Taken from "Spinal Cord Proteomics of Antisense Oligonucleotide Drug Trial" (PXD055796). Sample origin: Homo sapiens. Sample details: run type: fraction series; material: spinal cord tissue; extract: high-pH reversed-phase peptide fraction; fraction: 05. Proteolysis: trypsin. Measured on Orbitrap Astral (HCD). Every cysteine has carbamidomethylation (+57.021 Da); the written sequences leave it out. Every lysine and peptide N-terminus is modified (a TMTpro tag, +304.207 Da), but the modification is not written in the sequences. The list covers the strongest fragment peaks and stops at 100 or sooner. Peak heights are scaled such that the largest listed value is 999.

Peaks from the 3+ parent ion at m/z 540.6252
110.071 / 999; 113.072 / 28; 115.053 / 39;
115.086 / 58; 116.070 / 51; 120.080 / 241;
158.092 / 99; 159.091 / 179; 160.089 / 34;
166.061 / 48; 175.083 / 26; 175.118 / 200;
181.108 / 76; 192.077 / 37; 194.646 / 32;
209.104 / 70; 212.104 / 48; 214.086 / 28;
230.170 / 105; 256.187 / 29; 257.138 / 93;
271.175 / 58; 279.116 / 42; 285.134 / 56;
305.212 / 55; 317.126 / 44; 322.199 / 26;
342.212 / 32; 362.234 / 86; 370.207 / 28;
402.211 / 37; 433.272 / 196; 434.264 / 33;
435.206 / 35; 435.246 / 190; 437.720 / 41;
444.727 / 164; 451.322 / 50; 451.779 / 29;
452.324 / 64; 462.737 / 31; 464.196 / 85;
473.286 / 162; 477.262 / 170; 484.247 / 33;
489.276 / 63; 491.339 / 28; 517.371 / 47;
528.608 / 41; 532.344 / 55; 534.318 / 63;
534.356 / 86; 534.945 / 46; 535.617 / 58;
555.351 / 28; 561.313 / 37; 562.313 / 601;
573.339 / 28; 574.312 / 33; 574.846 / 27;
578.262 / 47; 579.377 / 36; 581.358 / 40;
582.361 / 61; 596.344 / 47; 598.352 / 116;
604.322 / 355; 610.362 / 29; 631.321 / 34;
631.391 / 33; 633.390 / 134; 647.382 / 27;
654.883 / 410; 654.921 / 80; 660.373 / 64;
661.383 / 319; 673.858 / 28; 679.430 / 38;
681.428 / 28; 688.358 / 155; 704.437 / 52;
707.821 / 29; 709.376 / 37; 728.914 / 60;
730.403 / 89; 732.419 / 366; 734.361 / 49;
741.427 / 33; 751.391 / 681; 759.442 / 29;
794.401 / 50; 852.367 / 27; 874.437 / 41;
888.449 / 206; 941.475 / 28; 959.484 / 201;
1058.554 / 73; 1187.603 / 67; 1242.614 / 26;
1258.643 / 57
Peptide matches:
- GAEVAHFMNALR (confident)
PTMs: only the fixed ones; Chemical formula: C65[13C]7H115N19[15N]2O19S; Calculated mass: 1618.8574 Da; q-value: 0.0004; Protein: 5'-nucleotidase (NT5E, P21589); Residues: 98-109; Organism: Homo sapiens
Explained peaks: 110.071 = imm H | 120.080 = imm F | 158.092 = y1-NH3 | 175.118 = y1 | 181.108 = int AH-CO | 209.104 = int AH | 257.138 = int HF-CO | 271.175 = y2-NH3 | 279.116 = int FM | 285.134 = int HF | 305.212 = cleaved tag | 317.126 = int MNA | 342.212 = y3-NH3 | 362.234 = b1 | 433.272 = b2 | 435.246 = b6^2+ | 444.727 = y7^2+ | 464.196 = int FMNA | 473.286 = y4 | 534.318 = a3 | 534.945 = precursor-NH3^3+ | 562.313 = b3 | 604.322 = y5 | 631.321 = b9^2+ | 633.390 = a4 | 661.383 = b4 | 732.419 = b5 | 734.361 = y6-NH3 | 751.391 = y6 | 888.449 = y7 | 959.484 = y8 | 1058.554 = y9 | 1187.603 = y10 | 1258.643 = y11